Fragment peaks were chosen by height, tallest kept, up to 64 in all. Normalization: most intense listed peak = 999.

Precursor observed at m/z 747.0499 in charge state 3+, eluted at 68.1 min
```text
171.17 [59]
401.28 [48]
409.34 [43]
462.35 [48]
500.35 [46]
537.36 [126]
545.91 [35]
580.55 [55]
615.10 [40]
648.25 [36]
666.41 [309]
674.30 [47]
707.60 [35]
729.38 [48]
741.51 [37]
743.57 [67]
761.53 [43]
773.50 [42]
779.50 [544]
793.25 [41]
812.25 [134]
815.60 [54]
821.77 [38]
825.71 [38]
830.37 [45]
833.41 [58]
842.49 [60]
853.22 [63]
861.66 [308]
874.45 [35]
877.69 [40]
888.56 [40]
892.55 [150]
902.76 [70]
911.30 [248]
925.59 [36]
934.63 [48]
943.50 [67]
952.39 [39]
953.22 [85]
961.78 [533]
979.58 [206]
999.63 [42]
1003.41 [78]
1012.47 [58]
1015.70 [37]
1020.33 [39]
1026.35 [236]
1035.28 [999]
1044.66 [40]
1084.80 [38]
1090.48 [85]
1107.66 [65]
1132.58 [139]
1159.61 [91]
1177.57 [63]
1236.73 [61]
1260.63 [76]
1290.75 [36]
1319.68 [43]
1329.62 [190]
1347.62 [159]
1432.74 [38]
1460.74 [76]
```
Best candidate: AVFTVVRDDEQSILEQFSR [0.99]
PTMs: none; Formula: C98H155N27O33; Precursor error: -0.1 ppm; Explained intensity: 73%; Backbone bonds with an ion: 16 of 18; Protein: PALM2-AKAP2 fusion protein isoform X1 (PALM2AKAP2, A0A6J0TGT0); Species: Pogona vitticeps; Observed mass: 2238.128 Da; Order taken from the database: F17-R19
Labelled peaks: {"b2": 171.17, "b4-H2O": 401.28, "y3": 409.34, "b5-H2O": 500.35, "y4": 537.36, "y5": 666.41, "b12²⁺": 674.30, "y6-H2O": 761.53, "b7": 773.50, "y6": 779.50, "y13²⁺": 812.25, "y14²⁺": 861.66, "y7-H2O": 874.45, "b8": 888.56, "y7": 892.55, "y15²⁺": 911.30, "y16²⁺": 961.78, "y8": 979.58, "y17-H2O²⁺": 1026.35, "y17²⁺": 1035.28, "y18²⁺": 1084.80, "y9": 1107.66, "b10": 1132.58, "y10": 1236.73, "b11": 1260.63, "b12-H2O": 1329.62, "b12": 1347.62, "b13": 1460.74}

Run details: Organism: Pogona vitticeps. Digestion protease: trypsin. The mass spectrometer used for acquisition was Orbitrap Fusion Lumos. Fragment masses are of low resolution, good to about 0.5 m/z.